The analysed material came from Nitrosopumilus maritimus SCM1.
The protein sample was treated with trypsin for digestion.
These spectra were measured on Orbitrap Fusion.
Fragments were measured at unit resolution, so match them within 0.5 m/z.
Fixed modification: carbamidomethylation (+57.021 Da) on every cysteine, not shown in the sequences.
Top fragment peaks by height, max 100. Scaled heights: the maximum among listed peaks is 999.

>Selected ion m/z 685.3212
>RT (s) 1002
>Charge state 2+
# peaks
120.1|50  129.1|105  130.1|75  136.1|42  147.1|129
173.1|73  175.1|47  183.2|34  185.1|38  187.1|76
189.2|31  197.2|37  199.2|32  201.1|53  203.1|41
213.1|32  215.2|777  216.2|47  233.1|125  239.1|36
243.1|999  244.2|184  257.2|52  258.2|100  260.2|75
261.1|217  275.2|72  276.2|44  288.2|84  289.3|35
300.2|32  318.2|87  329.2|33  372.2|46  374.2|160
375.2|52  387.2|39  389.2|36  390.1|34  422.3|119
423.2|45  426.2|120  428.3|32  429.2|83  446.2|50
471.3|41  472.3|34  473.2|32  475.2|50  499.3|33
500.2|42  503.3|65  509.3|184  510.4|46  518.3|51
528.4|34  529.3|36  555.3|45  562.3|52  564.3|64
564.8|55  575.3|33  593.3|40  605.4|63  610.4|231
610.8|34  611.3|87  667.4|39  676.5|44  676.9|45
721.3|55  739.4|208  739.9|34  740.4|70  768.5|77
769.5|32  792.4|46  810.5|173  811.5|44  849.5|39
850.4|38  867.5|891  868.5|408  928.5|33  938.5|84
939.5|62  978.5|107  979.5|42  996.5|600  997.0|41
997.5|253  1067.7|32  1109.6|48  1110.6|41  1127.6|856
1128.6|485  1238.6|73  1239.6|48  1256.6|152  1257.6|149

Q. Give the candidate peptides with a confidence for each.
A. IEMEGAETSFQK
Confidence: 99%

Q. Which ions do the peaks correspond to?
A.
imm(F): 120.1
y1-H2O: 129.1
y1: 147.1
a2: 215.2
b2: 243.1
y2-H2O: 257.2
y2-NH3: 258.2
y2: 275.2
b3: 374.2
b3 M+1: 375.2
y3: 422.3
y3 M+1: 423.2
a4: 475.2
b4: 503.3
y4: 509.3
y4 M+1: 510.4
y10++: 564.3
y5-NH3: 593.3
y5: 610.4
y6-H2O: 721.3
y6: 739.4
y7-H2O: 792.4
y7: 810.5
y7 M+1: 811.5
y8-H2O: 849.5
y8: 867.5
y8 M+1: 868.5
y9-H2O: 978.5
y9: 996.5
y10-H2O: 1109.6
y10: 1127.6
y10 M+1: 1128.6
y11-H2O: 1238.6
y11: 1256.6
y11 M+1: 1257.6

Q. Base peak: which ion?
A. At m/z 243.1 the ion is b2, which denotes the first 2 residues (IE), charge 1+.

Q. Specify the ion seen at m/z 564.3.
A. Assignment for m/z 564.3: y10++, i.e. the last 10 residues (MEGAETSFQK), charge 2+.